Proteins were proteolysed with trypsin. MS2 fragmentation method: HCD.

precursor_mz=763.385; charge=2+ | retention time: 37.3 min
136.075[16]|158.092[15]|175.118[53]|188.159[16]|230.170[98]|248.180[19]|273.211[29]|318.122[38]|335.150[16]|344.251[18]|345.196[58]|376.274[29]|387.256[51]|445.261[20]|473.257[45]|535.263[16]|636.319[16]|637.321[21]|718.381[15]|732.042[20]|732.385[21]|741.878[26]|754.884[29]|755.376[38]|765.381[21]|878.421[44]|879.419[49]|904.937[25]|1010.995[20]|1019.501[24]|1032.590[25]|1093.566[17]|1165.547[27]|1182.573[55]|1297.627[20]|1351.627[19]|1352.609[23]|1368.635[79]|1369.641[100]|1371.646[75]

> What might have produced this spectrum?
(+229.16)-DQYQNITVC(+57.02)R - 99%

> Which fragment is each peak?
{"230.170": "tag ion", "345.196": "b1", "175.118": "y1", "879.419": "b5 M+1", "473.257": "b2", "878.421": "b5", "318.122": "y2-17", "445.261": "a2", "535.263": "y4", "136.075": "Imm-Y", "335.150": "y2", "636.319": "b3", "158.092": "y1-17"}

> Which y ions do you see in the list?
y1, y2 and y4.

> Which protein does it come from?
X-ray repair cross-complementing protein 5 (Xrcc5, P27641, Mus musculus), residues 72 to 81.

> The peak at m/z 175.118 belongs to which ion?
The ion y1 gives the peak at m/z 175.118; it corresponds to the last residue (R), charge 1+.

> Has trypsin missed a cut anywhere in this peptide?
None.